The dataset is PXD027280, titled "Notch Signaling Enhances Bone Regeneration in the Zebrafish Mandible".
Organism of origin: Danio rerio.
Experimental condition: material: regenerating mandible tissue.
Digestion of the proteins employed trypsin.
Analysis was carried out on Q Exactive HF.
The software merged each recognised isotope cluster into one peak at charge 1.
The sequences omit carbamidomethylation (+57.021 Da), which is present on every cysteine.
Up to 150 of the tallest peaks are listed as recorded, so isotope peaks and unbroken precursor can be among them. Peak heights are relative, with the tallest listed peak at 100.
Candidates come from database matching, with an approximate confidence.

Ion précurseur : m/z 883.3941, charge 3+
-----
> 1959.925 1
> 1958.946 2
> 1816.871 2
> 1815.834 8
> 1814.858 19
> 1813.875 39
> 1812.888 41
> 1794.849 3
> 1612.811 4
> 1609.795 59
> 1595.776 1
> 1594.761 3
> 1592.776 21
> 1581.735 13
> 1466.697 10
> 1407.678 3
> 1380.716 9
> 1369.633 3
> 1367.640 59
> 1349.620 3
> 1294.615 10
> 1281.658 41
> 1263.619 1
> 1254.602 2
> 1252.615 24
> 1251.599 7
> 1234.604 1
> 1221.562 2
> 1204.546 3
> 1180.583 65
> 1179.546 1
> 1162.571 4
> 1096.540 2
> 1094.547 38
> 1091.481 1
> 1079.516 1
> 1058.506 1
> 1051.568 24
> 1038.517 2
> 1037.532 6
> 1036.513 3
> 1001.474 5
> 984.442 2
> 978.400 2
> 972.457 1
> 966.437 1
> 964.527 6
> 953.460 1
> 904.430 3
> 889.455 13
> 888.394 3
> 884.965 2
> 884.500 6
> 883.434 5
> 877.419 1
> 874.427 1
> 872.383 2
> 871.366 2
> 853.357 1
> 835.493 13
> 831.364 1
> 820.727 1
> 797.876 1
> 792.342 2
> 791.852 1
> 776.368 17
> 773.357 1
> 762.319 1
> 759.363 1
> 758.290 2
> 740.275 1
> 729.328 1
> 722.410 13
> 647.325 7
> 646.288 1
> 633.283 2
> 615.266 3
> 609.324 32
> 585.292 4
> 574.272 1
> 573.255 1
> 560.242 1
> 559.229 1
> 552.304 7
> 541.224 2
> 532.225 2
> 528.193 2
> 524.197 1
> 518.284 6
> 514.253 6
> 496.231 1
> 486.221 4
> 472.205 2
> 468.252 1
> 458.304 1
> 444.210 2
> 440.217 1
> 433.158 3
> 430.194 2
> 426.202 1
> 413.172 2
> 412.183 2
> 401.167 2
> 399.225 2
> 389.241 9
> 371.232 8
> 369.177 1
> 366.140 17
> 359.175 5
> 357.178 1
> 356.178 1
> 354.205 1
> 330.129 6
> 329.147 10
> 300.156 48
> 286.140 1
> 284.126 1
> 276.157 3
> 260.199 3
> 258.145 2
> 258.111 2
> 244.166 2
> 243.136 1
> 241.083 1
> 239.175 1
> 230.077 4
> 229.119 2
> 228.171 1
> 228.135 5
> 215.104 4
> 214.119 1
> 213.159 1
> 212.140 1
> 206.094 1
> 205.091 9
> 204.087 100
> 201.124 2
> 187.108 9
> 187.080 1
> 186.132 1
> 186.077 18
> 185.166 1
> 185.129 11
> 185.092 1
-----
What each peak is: y2 at 276.16, y3 at 389.24, y4 at 552.30, y5 at 609.32, y6 at 722.41, y7 at 835.49, y8 at 964.53, y9 at 1051.57, y11 at 1281.66, y12 at 1380.72, b2 at 230.08, b3 at 329.15, b4 at 430.19, b8 at 888.39, b9 at 1001.47, b11 at 1221.56, y2-H2O at 258.15, y3-H2O at 371.23, b4-H2O at 412.18, b4-NH3 at 413.17, b5-H2O at 541.22, b7-NH3 at 758.29, b8-NH3 at 871.37, b9-NH3 at 984.44, b11-NH3 at 1204.55, HexNAc-H2O oxonium at 186.08, HexNAc oxonium at 204.09, HexHexNAc oxonium at 366.14, Hex2HexNAc oxonium at 528.19, Y0 at 1609.80, Y1 at 1812.89, Y1+Fuc at 1958.95, internal VT at 201.12, internal NV at 214.12, internal EL at 243.14, internal NVTE at 444.21, HexNAc-H2O oxonium 13C at 187.08, HexNAc oxonium 13C at 205.09, HexNAc oxonium 13C2 at 206.09
Rank 1: DN(HexNAc2Hex3Fuc1)VTESELLGYLEK
Probability correct: 90%
Close rivals: nothing close
Monoisotopic mass: 2647.1634 Da
Mass error: -1.1 ppm
From protein: Prosaposin (psap, E7FCT1)
Protein positions: 77-90
Species: Danio rerio
Order taken from the database: D1-N2, E13-K14